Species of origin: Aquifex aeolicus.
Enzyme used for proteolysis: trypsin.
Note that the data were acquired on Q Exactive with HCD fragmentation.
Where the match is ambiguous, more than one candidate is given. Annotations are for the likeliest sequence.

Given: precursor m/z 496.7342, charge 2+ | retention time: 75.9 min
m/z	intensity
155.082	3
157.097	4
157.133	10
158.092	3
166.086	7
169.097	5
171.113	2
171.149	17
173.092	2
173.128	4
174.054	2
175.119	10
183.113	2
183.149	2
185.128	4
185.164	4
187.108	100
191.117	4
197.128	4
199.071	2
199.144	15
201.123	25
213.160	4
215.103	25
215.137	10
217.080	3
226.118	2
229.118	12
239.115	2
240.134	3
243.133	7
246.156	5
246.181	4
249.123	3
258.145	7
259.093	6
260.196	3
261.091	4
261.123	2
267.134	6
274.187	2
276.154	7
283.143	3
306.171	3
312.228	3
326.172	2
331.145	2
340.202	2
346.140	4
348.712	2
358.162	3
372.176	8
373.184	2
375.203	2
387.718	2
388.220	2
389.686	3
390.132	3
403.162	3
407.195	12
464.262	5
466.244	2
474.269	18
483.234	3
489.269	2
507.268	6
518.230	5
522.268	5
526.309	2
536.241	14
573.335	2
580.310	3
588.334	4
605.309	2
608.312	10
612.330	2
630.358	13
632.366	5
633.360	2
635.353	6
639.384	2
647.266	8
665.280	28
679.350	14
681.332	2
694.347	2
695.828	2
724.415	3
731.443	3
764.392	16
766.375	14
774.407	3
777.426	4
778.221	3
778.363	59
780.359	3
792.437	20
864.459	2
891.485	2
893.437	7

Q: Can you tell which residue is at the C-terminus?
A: Lysine (K).

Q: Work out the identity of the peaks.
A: a2 = 187.11, b2 = 215.10, y2-H2O = 258.15, y2 = 276.15, IEE internal = 372.18, y6(2+) = 389.69, EEM internal = 390.13, y3 = 407.20, y4-H2O = 518.23, y4 = 536.24, y5-H2O = 647.27, y5 = 665.28, y6 = 778.36

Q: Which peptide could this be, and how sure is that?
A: {"DVIEEMEK": 0.99}

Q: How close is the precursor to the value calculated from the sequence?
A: The error is +0.6 ppm relative to the theoretical m/z of 496.7339.

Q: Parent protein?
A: Glycerol kinase (glpK, O66746), residues 382 to 389.

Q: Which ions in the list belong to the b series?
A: b2.

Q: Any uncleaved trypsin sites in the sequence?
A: None were missed.